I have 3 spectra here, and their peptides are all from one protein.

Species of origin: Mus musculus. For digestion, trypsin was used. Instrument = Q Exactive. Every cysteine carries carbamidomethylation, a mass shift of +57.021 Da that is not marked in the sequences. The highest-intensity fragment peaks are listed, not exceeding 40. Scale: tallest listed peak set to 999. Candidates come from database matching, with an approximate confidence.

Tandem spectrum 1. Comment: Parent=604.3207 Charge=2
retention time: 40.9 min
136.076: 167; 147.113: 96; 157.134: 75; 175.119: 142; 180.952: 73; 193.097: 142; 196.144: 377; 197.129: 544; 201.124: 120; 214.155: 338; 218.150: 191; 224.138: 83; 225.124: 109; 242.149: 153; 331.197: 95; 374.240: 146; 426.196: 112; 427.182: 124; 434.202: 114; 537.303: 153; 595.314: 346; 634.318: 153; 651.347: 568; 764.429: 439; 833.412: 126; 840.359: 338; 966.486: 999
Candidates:
- QLSDLNYK(+27.99)AK (prob. 90%)
Assigned peaks: 136.076 immonium Y, 147.113 y1, 201.124 y2-NH3, 214.155 a2, 218.150 y2, 224.138 b2-H2O, 225.124 b2-NH3, 242.149 b2, 374.240 y3, 426.196 b4-H2O, 427.182 b4-NH3, 434.202 internal NYK(+27.99), 537.303 y4, 595.314 parent-H2O^2, 634.318 y5-NH3, 651.347 y5, 764.429 y6, 966.486 y8

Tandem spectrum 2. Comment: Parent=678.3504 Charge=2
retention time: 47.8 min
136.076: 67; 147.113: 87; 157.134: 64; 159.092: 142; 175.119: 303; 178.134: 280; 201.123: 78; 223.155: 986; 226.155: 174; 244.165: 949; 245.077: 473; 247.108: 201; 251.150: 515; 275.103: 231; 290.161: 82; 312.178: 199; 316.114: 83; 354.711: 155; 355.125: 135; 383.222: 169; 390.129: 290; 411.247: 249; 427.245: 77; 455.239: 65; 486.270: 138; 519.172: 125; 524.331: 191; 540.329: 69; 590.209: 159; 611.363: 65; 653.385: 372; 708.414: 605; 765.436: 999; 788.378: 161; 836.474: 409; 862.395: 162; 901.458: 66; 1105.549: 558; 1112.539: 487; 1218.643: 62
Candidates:
- HIGFLSVQDDPK (prob. 99%)
Assigned peaks: 147.113 y1, 223.155 a2, 226.155 y2-H2O, 244.165 y2, 251.150 b2, 290.161 b3-H2O, 427.245 a4, 455.239 b4, 788.378 y7, 901.458 y8, 1105.549 y10, 1112.539 b10, 1218.643 y11

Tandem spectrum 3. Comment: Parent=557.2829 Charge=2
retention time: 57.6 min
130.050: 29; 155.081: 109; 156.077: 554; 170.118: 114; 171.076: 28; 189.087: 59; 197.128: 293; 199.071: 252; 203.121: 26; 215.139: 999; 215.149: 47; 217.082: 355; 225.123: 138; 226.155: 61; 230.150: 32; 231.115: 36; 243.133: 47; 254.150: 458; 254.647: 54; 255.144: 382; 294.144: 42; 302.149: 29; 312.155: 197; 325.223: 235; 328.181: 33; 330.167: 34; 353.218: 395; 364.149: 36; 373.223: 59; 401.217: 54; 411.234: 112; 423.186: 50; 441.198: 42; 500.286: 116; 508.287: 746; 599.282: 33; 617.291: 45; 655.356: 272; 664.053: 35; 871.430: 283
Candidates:
- EISEFPGVVH (prob. 99%)
Assigned peaks: 155.081 internal PG, 156.077 y1, 189.087 internal SE-CO, 199.071 internal SE-H2O, 215.139 a2, 217.082 internal SE, 225.123 b2-H2O, 243.133 b2, 254.150 internal PGV, 254.647 y5^2, 255.144 y2, 302.149 internal FPG, 312.155 b3-H2O, 328.181 y6^2, 330.167 b3, 353.218 internal PGVV, 364.149 internal SEF, 401.217 internal FPGV, 411.234 y4, 441.198 b4-H2O, 508.287 y5, 655.356 y6, 871.430 y8

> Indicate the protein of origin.
Nebulin (Neb, A0A571BF58).